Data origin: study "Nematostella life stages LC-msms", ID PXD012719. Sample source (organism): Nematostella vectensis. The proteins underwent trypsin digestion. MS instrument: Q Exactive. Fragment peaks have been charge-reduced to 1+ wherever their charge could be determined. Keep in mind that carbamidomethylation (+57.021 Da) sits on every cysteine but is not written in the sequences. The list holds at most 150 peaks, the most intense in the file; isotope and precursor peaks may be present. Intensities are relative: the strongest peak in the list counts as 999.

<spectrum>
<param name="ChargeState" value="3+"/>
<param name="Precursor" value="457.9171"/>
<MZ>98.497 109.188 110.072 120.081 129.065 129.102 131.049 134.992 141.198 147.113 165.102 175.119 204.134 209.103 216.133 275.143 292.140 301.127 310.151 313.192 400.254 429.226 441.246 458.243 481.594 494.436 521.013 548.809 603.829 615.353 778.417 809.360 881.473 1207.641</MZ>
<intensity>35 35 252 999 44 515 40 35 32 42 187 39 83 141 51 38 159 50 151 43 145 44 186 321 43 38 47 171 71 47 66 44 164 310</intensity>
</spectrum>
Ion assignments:
147.113	y1+
204.134	y2+
400.254	y4+
441.246	y8++
548.809	y10++
129.102	y1-H2O+
603.829	y11-H2O++
216.133	internal SK
120.081	imm F
Interpretation: FQSKPQQQPVGK
Estimated probability: 90%
PTMs: none | Elemental formula: C61H98N18O18 | Monoisotopic mass: 1370.7306 Da | Precursor mass error: -0.9 ppm